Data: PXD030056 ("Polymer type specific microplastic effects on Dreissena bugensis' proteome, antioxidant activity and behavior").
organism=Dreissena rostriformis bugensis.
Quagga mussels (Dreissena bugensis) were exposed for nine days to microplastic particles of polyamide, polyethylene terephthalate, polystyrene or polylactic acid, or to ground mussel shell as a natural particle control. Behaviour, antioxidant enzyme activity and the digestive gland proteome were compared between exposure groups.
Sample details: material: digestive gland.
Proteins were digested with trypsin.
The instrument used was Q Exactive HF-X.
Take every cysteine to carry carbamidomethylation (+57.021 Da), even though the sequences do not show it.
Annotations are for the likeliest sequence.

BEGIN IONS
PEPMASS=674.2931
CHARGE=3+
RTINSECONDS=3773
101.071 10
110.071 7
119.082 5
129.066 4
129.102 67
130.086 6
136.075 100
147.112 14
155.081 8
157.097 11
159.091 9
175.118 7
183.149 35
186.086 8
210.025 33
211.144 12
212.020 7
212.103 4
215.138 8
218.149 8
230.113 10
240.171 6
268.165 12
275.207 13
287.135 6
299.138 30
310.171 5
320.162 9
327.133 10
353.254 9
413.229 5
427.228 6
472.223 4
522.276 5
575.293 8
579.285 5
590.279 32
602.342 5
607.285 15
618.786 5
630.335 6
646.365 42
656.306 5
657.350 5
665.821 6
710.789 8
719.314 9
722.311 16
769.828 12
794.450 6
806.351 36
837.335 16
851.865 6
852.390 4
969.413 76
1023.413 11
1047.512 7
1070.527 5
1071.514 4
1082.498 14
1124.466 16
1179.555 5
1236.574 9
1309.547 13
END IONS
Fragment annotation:
147.112 → y1
275.207 → y2
607.285 → y5
722.311 → y6
837.335 → y7
1023.413 → y8
1124.466 → y9
1309.547 → y11
769.828 → y13++
157.097 → b2
320.162 → b3
130.086 → y1-NH3
710.789 → y12-NH3++
129.102 → a2
287.135 → internal-TQG
101.071 → imm Q
136.075 → imm Y
159.091 → imm W
First choice: GVYYTQGQTWDDGCDKK - near certain
PTMs: only the fixed ones; Intensity explained: 39%; Bonds covered: 11 of 16; Source protein: Uncharacterized protein (DPMN_171461, A0A9D4IFL1); Residues: 3221-3237; Precursor neutral mass: 2019.857 Da; Residues the ladder does not order: G1-V2, T5-Q6, G7-Q8, G13-D15